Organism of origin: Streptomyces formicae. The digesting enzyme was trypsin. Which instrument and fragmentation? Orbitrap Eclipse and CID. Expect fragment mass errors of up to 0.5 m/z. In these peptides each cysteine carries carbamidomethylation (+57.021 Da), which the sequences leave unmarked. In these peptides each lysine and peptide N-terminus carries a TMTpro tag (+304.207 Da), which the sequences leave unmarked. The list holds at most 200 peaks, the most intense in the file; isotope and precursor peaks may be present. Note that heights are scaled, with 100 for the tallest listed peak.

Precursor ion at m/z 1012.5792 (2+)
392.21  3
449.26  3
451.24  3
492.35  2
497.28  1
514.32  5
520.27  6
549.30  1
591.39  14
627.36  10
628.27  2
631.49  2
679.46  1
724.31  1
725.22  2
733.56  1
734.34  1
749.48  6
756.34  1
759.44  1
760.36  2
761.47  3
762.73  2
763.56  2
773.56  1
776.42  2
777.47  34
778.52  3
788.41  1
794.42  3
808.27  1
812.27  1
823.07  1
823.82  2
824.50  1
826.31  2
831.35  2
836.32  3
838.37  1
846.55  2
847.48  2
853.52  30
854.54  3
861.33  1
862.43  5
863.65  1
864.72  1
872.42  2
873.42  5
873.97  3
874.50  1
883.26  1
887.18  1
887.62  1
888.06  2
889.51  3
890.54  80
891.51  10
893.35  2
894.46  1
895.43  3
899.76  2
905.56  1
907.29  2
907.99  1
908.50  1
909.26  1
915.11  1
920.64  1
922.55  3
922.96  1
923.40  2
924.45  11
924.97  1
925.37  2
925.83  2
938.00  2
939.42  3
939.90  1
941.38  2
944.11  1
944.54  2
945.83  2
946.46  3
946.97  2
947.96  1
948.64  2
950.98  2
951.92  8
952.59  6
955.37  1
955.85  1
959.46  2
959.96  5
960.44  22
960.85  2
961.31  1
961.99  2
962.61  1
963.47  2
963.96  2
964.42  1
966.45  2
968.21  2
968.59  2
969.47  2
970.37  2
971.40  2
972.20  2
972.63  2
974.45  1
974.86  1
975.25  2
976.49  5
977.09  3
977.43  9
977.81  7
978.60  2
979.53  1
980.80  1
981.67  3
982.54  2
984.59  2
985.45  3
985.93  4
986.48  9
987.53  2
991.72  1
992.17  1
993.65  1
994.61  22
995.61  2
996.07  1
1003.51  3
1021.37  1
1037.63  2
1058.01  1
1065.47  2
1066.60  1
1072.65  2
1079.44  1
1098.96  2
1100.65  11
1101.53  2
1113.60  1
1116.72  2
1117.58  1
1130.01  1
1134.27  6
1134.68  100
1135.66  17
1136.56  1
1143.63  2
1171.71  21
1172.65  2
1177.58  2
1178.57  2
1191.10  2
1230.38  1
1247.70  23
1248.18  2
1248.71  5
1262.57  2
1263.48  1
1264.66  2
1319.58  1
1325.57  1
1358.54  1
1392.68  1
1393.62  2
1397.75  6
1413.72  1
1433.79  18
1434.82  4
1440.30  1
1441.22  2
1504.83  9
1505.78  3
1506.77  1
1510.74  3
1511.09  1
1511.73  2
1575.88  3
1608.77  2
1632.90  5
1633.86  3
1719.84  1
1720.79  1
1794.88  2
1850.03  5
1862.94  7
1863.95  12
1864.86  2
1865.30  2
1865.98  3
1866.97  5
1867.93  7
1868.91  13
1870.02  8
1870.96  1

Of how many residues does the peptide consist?
16 amino acid residues.

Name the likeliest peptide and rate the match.
* SGAAWLPIAPELPLER	0.99

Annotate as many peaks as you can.
- 392.21: b1
- 449.26: b2
- 492.35: a3
- 514.32: y4
- 520.27: b3
- 591.39: b4
- 627.36: y5
- 628.27: y5 isotope
- 749.48: a5
- 777.47: b5
- 778.52: b5 isotope
- 853.52: y7
- 854.54: y7 isotope
- 890.54: b6
- 891.51: b6 isotope
- 924.45: y8
- 987.53: b7
- 1037.63: y9
- 1100.65: b8
- 1101.53: b8 isotope
- 1134.68: y10
- 1135.66: y10 isotope
- 1171.71: b9
- 1172.65: b9 isotope
- 1247.70: y11
- 1397.75: b11
- 1433.79: y12
- 1434.82: y12 isotope
- 1504.83: y13
- 1505.78: y13 isotope
- 1510.74: b12
- 1575.88: y14
- 1632.90: y15
- 1633.86: y15 isotope
- 1850.03: b15

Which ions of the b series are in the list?
b1, b2, b3, b4, b5, b6, b7, b8, b9, b11, b12 and b15.

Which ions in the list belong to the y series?
y4, y5, y7, y8, y9, y10, y11, y12, y13, y14 and y15.